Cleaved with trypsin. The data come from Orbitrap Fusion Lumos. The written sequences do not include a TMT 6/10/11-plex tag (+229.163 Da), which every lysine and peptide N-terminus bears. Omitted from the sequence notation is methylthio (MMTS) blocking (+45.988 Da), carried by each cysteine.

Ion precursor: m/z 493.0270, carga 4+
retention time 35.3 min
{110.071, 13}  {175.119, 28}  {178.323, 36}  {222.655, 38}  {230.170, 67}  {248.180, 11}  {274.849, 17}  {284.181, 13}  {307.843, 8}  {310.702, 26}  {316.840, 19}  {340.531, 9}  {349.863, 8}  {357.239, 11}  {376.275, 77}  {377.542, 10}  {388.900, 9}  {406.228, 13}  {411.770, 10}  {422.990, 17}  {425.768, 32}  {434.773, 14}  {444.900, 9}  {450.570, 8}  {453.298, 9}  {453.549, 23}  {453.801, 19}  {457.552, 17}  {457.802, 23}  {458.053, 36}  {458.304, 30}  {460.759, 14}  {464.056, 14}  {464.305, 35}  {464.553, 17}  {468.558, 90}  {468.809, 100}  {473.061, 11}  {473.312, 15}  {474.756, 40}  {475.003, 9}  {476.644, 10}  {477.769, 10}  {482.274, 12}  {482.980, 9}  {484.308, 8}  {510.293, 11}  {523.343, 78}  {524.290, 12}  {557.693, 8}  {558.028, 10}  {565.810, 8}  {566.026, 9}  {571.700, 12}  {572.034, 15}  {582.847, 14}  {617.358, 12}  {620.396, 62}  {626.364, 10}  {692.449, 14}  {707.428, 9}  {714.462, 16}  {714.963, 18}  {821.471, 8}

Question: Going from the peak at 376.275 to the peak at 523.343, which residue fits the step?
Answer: With a residue mass of 147.068, phenylalanine (F) matches the gap of 147.068.

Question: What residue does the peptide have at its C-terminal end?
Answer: Residue: lysine (K).

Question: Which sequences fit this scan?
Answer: S(ph)GKHVTNSPFK
Certainty: confident, 99%

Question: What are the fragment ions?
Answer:
- immonium H, 110.071
- whole tag, 230.170
- y(3)^2, 310.702
- b(4)^3, 316.840
- b(5)^3, 349.863
- b(3)-H3PO4^2, 357.239
- y(1), 376.275
- b(3)^2, 406.228
- b(4)-H3PO4^2, 425.768
- b(8)^3, 450.570
- b(4)^2, 474.756
- y(2), 523.343
- b(5)^2, 524.290
- b(6)-H2O^2, 565.810
- b(7)-H3PO4^2, 582.847
- y(3), 620.396
- b(8)-H3PO4^2, 626.364
- y(4), 707.428
- y(5), 821.471

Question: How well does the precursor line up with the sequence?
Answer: Theoretical m/z = 493.0273, thus error = -0.7 ppm.